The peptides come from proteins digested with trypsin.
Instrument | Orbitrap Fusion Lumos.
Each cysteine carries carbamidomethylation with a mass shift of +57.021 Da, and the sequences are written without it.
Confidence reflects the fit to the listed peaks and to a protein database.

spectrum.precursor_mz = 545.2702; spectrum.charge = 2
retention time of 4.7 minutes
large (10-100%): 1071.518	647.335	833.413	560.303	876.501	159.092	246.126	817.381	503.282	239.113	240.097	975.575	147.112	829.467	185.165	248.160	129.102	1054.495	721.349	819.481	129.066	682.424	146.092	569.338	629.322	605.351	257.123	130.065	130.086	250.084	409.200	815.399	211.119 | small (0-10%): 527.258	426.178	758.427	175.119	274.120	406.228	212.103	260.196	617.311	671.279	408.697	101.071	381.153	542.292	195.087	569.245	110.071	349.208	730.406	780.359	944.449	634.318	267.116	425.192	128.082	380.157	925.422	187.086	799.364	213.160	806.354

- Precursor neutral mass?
  1088.526 Da, found by subtracting 1.00728 from the m/z and multiplying the difference by 2.

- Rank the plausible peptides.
  QQWSGPGTTK, 99%

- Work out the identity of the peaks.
  647.335 y_7, 833.413 y_8, 560.303 y_6, 159.092 Imm-W, 503.282 y_5, 239.113 b_2-H2O, 240.097 b_2-NH3, 147.112 y_1, 248.160 y_2, 129.102 y_1-H2O, 629.322 y_7-H2O, 257.123 b_2, 130.086 y_1-NH3, 815.399 y_8-H2O, 426.178 b_3-NH3, 274.120 int WS, 406.228 y_4, 212.103 int GPG, 408.697 y_8-NH3++, 101.071 a_1, 542.292 y_6-H2O, 569.245 b_5-H2O, 349.208 y_3, 944.449 y_9-NH3, 425.192 b_3-H2O, 925.422 b_9-H2O

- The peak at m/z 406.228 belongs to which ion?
  It is y_4 at m/z 406.228: the last 4 residues (GTTK), charge 1+.